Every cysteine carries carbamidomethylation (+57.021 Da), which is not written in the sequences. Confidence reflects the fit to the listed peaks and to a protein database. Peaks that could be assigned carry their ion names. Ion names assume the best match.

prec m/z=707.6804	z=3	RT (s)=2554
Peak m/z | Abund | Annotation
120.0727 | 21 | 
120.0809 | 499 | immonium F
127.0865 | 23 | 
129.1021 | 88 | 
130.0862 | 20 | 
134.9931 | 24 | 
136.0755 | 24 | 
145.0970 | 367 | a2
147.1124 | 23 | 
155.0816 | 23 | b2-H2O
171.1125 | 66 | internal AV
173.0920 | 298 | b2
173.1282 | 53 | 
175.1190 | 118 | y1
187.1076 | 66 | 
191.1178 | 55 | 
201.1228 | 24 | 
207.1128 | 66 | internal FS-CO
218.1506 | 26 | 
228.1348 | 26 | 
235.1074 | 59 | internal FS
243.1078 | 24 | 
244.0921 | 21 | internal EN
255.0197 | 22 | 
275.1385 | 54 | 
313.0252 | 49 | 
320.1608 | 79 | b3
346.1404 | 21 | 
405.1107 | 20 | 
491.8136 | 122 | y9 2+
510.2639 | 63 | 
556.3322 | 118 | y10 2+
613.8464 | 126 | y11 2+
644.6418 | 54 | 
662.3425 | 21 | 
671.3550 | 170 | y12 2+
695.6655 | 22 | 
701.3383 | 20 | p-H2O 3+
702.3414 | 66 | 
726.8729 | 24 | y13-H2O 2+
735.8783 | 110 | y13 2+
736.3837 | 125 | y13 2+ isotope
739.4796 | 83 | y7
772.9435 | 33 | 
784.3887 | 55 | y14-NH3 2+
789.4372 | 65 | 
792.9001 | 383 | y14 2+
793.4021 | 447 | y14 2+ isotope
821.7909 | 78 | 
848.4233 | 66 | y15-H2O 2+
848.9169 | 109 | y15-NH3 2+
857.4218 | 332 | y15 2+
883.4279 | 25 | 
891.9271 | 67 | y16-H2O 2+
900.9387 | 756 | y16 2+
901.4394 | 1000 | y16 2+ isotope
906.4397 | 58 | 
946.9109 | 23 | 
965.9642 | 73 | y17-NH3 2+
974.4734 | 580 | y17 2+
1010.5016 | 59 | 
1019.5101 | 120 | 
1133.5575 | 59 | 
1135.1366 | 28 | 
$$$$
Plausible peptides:
1. TAFSENEDDESRPAVALIR as its M+1 isotope - 0.90
Theoretical neutral mass: 2119.0182 Da | Matched intensity: 82% | Backbone bonds with an ion: 11 of 18 | Taxon: Homo sapiens | Observed mass: 2120.019 Da (M+1 peak) | Order not shown by the fragments: T1-A2, S11-R12, P13-I18

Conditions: This one is from Homo sapiens. Digest: trypsin. Fragmentation mode: HCD.